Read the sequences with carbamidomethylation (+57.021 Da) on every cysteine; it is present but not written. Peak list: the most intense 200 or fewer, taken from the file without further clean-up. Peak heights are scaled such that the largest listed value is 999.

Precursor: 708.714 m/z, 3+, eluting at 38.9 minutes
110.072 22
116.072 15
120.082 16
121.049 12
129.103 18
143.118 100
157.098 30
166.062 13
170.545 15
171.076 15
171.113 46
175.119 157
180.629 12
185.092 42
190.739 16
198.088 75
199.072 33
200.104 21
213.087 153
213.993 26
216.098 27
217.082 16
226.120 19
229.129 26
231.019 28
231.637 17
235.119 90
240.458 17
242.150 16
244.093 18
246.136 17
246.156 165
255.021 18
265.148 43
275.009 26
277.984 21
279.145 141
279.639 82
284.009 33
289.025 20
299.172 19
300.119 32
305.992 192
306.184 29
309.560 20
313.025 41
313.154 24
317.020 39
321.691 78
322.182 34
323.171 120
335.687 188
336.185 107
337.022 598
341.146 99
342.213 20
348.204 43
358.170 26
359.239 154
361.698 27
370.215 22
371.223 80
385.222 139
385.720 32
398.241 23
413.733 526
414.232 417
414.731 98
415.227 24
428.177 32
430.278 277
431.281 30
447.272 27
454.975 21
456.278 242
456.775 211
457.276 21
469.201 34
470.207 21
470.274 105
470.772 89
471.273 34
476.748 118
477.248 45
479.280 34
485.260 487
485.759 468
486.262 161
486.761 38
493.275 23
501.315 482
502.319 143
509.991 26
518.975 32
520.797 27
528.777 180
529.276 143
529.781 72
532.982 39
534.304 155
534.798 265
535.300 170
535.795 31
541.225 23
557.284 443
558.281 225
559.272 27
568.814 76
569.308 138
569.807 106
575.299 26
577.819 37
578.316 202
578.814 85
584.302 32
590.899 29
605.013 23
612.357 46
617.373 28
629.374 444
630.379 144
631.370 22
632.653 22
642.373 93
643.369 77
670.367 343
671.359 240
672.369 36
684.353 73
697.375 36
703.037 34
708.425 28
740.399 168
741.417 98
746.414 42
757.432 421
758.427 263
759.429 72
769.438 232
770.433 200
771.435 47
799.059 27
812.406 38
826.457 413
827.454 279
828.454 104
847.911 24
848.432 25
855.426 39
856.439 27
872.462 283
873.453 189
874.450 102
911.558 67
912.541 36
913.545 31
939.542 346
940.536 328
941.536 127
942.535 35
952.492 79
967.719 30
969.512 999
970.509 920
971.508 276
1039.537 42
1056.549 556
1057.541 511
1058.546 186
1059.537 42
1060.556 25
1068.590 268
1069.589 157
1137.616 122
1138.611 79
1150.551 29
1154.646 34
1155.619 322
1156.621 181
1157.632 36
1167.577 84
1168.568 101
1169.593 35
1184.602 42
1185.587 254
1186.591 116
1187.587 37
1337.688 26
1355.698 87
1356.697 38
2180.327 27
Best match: PPQPHIVGIQ(+0.98)SPDQQAALAR
Probability: 0.99
Theoretical neutral mass: 2123.1124 Da
Taxon: Homo sapiens
Residues the ladder does not order: P1-Q3, P4-H5
Peak labels:
y1	175.119
y2	246.156
y3	359.239
y4	430.278
y5	501.315
y6	629.374
y7	757.432
y8	872.462
y9	969.512
y9++	485.260
y10	1056.549
y10++	528.777
y11	1185.587
y13	1355.698
b3	323.171
b5	557.284
b5++	279.145
b6	670.367
b6++	335.687
b7	769.438
b7++	385.222
b8	826.457
b8++	413.733
b9	939.542
b9++	470.274
b10	1068.590
b10++	534.798
b11	1155.619
b11++	578.316
b13++	684.353
b15++	812.406
y2-NH3	229.129
y3-NH3	342.213
y7-NH3	740.399
y8-NH3	855.426
y9-NH3	952.492
y9-NH3++	476.748
y11-H2O	1167.577
y11-NH3	1168.568
y13-H2O	1337.688
b11-H2O	1137.616
b11-H2O++	569.308
a6	642.373
prec-NH3+++	703.037
int(VG-CO)	129.103
int(GI-CO)	143.118
int(VG)	157.098
int(GI)	171.113
int(SP)	185.092
int(Q(+0.98)S-H2O)	199.072
int(QA)	200.104
int(PD)	213.087
int(DQ-CO)	216.098
int(Q(+0.98)S)	217.082
int(PQ)	226.120
int(PH)	235.119
int(DQ)	244.093
int(SPD)	300.119
int(PDQ)	341.146
int(PHI)	348.204
int(SPDQ)	428.177
int(PHIV)	447.272
int(PDQQ)	469.201
int(PHIVGI)	617.373
H immonium	110.072
b7++ M+1	385.720
b8++ M+1	414.232
b8++ M+2	414.731
y4 M+1	431.281
int(PDQQ) M+1	470.207
b9++ M+1	470.772
b9++ M+2	471.273
y9-NH3++ M+1	477.248
y9++ M+1	485.759
y9++ M+2	486.262
y9++ M+3	486.761
y5 M+1	502.319
y10++ M+1	529.276
y10++ M+2	529.781
b10++ M+1	535.300
b11-H2O++ M+1	569.807
b11++ M+1	578.814
y6 M+1	630.379
b8 M+1	827.454
b8 M+2	828.454
y9 M+1	970.509
y9 M+2	971.508
b10 M+1	1069.589
b11-H2O M+1	1138.611
b11 M+1	1156.621
b11 M+2	1157.632
y11 M+1	1186.591
y11 M+2	1187.587
y13 M+1	1356.697

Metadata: organism=Homo sapiens. Fragmentation was done with HCD.